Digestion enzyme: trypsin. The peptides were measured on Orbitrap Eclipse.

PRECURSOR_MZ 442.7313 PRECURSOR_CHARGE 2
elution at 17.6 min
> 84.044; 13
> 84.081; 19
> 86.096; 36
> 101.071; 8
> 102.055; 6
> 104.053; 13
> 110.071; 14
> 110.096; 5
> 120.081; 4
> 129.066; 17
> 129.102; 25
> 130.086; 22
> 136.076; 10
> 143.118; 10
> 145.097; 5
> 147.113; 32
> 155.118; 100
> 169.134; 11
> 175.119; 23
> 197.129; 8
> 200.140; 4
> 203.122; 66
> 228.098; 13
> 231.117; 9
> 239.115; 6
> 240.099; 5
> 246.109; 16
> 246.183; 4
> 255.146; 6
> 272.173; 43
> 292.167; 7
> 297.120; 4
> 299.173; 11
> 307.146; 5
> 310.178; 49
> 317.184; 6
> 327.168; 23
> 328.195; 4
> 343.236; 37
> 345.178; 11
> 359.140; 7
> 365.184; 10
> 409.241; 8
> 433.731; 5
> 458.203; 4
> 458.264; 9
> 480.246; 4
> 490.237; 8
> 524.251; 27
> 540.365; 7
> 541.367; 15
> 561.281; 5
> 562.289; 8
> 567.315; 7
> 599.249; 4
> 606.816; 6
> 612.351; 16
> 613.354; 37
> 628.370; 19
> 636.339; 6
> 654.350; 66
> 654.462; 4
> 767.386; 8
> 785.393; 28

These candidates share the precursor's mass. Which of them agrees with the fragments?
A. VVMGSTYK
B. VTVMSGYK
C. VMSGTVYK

Option C.

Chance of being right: 99%
Interpreted peaks: 84.081 is Imm-K-NH3, 104.053 is Imm-M, 129.102 is y_1-H2O, 130.086 is y_1-NH3, 136.076 is Imm-Y, 147.113 is y_1, 203.122 is a_2, 228.098 is internal SGT-H2O, 231.117 is b_2, 246.109 is internal SGT, 292.167 is y_2-H2O, 310.178 is y_2, 345.178 is internal SGTV, 409.241 is y_3, 433.731 is parent-H2O 2+, 458.203 is b_5-H2O, 567.315 is y_5, 636.339 is y_6-H2O, 654.350 is y_6, 767.386 is y_7-H2O, 785.393 is y_7